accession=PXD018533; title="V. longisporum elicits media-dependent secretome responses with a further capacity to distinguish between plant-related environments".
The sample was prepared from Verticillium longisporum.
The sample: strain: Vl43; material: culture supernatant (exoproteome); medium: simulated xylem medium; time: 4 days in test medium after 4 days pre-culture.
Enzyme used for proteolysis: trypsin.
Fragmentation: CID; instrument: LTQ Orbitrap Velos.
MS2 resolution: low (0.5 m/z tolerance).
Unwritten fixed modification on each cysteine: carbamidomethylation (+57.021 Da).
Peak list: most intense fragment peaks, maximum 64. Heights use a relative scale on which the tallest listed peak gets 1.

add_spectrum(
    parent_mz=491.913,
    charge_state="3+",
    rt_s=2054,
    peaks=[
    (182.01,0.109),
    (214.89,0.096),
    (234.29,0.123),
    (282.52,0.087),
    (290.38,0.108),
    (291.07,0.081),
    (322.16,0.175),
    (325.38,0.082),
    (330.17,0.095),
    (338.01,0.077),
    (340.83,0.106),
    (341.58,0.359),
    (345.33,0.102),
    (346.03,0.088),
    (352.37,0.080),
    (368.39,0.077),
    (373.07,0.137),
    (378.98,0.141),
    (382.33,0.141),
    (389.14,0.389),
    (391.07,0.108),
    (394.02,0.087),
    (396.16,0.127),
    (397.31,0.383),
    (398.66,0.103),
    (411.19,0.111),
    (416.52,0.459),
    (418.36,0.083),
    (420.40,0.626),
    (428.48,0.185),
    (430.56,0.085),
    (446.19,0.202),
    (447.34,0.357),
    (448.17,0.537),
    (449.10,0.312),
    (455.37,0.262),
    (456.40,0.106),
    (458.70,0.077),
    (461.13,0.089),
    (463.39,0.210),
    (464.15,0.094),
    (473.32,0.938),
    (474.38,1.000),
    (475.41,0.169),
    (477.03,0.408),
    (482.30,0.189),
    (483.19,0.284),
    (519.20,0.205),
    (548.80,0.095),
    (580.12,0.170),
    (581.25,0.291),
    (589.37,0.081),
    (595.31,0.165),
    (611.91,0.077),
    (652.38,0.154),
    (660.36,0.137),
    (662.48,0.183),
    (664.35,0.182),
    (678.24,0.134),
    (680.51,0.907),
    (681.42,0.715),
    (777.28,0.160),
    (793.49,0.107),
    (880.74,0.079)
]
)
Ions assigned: 234.29: y2 +SK; 420.40: y4 +GE; 447.34: y8^2; 660.36: y12^2; 581.25: b6; 680.51: b7 +V; 340.83: b7^2; 793.49: b8 +I; 397.31: b8^2; 448.17: b9^2 +T; 345.33: y3-H2O; 611.91: b12-H2O^2; 664.35: b13^2 or y6-NH3
Possible peptides:
1) PGLPSEVITCGESK [0.99]
Formula: C62H104N16O23S; Theoretical neutral mass: 1472.7181 Da; Share of listed intensity explained: 28%; Bond coverage: 7 of 13; Cleavage: one end was not made by the enzyme; Stretches of unproven order: P1-G2, L3-E6, G11-E12, S13-K14